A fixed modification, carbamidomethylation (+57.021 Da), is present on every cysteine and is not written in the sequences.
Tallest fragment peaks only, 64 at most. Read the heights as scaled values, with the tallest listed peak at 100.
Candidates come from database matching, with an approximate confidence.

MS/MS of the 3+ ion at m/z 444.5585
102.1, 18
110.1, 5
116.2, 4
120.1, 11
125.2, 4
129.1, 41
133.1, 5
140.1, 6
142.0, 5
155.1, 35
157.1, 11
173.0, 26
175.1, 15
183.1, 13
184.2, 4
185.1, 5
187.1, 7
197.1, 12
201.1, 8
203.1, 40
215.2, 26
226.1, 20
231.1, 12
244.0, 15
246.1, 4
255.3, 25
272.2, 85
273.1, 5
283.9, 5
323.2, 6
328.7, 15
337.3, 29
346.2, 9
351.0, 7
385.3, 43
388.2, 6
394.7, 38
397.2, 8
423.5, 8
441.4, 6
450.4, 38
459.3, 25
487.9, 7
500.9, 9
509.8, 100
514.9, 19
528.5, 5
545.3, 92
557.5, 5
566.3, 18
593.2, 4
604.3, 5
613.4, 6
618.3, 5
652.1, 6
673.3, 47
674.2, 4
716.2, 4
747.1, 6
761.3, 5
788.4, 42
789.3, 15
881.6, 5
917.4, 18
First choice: EALTEDKCLPR 99%
Modified residues: only the fixed ones
Precursor error: -1.1 ppm
Explained intensity: 61%
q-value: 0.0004
Precursor neutral mass: 1330.654 Da
Order taken from the database: E1-A2
Annotation: 102.1 a1 | 157.1 y1-H2O | 173.0 a2 | 175.1 y1 | 183.1 b2-H2O | 201.1 b2 | 255.3 y2-NH3 | 272.2 y2 | 337.3 y5^2 | 385.3 y3 | 397.2 b4-H2O | 450.4 y7-H2O^2 | 459.3 y7^2 | 500.9 y8-H2O^2 | 509.8 y8^2 | 545.3 y4 | 566.3 y9^2 | 673.3 y5 | 674.2 y5 isotope | 788.4 y6 | 789.3 y6 isotope | 917.4 y7

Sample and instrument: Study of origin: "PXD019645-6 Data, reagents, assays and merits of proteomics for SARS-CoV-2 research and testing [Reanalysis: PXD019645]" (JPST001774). Digestion: trypsin. Measured on Orbitrap Fusion Lumos. Fragment masses are of low resolution, good to about 0.5 m/z.